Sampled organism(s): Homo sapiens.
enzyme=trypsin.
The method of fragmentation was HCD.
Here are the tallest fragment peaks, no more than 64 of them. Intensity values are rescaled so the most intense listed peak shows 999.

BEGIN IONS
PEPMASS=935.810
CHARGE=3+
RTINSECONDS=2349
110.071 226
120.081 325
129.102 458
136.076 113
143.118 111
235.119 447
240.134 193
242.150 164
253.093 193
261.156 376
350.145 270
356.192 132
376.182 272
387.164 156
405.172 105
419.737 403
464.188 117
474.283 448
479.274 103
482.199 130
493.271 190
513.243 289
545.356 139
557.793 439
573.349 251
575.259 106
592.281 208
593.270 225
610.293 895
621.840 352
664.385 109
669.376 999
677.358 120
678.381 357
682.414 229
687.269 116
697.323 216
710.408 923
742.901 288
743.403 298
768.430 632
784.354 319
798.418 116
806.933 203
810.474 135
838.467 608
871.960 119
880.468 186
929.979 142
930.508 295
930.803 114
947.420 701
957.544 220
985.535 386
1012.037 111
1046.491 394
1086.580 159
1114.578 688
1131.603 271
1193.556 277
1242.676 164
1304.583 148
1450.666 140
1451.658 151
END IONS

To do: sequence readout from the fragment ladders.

Given a precursor m/z of 935.810 and a charge of 3+, the neutral mass equals 2804.408 Da.

The y ions, taken from the C-terminus, build up from water plus a proton (19.018):
y2 261.156: +242.138 = perhaps E + L/I, or K + N (order unknown)
y3 376.182: +115.026 = D
y4 513.243: +137.061 = H
y5 610.293: +97.050 = P
y6 697.323: +87.030 = S
y7 784.354: +87.031 = S
y8 947.420: +163.066 = Y
y9 1046.491: +99.071 = V
y10 1193.556: +147.065 = F
y12 1450.666: +257.110 = perhaps A + W, or E + Q (order unknown)
Going from the last y ion to the whole peptide (MH+): 1354.75 = an unassigned stretch

b ladder, starting at 1.007 for a proton, read from the N-terminus:
b ion 474.283: +473.276 = an unassigned stretch
b ion 573.349: +99.066 = V
b ion 710.408: +137.059 = H
b ion 838.467: +128.059 = Q
b ion 985.535: +147.068 = F
b ion 1114.578: +129.043 = E
b ion 1242.676: +128.098 = K

Across the two ladders, b 1242.676 to the complement of y 1450.666: 113.08 = L/I

Combined: <473.276>VHQFEKL<257.110>FVYSSPHD<242.138>. These steps give only the mass of each gap. Leu and Ile weigh the same, so both are written L.

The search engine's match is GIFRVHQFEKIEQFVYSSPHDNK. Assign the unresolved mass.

473.276 Da is GIFR, whose residues add up to 473.275.
257.110 Da is EQ, whose residues add up to 257.101.
242.138 Da is NK, whose residues add up to 242.138.
Peptide mass: 2804.403 Da (calculated).

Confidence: confident, 99%
Peak annotations: 261.156 = y2 | 376.182 = y3 | 513.243 = y4 | 610.293 = y5 | 697.323 = y6 | 784.354 = y7 | 947.420 = y8 | 1046.491 = y9 | 1193.556 = y10 | 1450.666 = y12 | 474.283 = b4 | 573.349 = b5 | 710.408 = b6 | 838.467 = b7 | 419.737 = b7 2+ | 985.535 = b8 | 493.271 = b8 2+ | 1114.578 = b9 | 557.793 = b9 2+ | 1242.676 = b10 | 621.840 = b10 2+ | 678.381 = b11 2+ | 742.901 = b12 2+ | 806.933 = b13 2+ | 880.468 = b14 2+ | 129.102 = y1-H2O | 592.281 = y5-H2O | 593.270 = y5-NH3 | 1304.583 = y11-NH3 | 669.376 = b11-H2O 2+ | 798.418 = b13-NH3 2+ | 871.960 = b14-NH3 2+ | 143.118 = a2 | 545.356 = a5 | 682.414 = a6 | 810.474 = a7 | 957.544 = a8 | 1086.580 = a9 | 235.119 = int. PH | 253.093 = int. HD | 350.145 = int. PHD | 464.188 = int. PHDN | 110.071 = Imm-H | 120.081 = Imm-F | 136.076 = Imm-Y | 743.403 = b12 2+ 13C | 1451.658 = y12 13C